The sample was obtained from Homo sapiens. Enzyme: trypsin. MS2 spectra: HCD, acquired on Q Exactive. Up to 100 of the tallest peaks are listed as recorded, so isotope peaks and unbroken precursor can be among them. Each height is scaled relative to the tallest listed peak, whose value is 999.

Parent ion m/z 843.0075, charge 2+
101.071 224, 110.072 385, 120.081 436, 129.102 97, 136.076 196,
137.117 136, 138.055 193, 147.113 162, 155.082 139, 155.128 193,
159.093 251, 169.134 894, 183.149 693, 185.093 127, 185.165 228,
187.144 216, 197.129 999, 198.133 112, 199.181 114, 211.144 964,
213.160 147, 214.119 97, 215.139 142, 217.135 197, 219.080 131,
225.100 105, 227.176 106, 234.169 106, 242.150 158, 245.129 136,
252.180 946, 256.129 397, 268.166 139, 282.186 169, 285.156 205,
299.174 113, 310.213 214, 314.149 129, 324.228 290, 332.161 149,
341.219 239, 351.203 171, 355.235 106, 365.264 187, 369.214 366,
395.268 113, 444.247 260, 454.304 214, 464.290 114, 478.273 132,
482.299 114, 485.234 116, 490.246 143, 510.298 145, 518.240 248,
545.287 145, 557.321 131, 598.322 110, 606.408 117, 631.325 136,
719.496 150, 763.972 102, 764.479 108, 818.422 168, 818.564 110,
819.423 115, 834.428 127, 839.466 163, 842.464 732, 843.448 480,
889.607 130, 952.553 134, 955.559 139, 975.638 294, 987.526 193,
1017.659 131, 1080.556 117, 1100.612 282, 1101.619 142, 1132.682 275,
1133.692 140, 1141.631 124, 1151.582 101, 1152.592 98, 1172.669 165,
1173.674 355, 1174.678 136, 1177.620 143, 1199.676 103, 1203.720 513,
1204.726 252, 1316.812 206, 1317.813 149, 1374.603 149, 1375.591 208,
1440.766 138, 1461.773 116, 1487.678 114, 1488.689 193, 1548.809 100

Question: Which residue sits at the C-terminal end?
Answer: Residue: lysine (K).

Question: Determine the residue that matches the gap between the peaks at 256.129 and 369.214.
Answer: The interval measures 113.085 and matches leucine or isoleucine (L/I), residue mass 113.084.

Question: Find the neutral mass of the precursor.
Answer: 1684.000 Da, calculated as (m/z − 1.00728) × 2.

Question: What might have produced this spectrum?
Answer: SAPLIADQAVLQLLPK[+8.0142] [almost certain]

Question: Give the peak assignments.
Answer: 101.071 = Imm-Q, 137.117 = y1-H2O, 155.128 = y1, 234.169 = y2-H2O, 252.180 = y2, 256.129 = b3, 299.174 = internal-QAV, 324.228 = internal-PLI, 341.219 = a4, 351.203 = b4-H2O, 355.235 = internal-LQL, 365.264 = y3, 369.214 = b4, 395.268 = internal-APLI, 454.304 = a5, 464.290 = b5-H2O, 482.299 = b5, 606.408 = y5, 719.496 = y6, 763.972 = y14++, 764.479 = y14++ M+1, 818.564 = y7, 889.607 = y8, 1017.659 = y9, 1132.682 = y10, 1133.692 = y10 M+1, 1203.720 = y11, 1204.726 = y11 M+1, 1316.812 = y12, 1317.813 = y12 M+1

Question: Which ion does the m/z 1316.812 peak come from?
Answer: That peak, m/z 1316.812, is y12: the last 12 residues (IADQAVLQLLPK), charge 1+.

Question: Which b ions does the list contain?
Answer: b3, b4 and b5.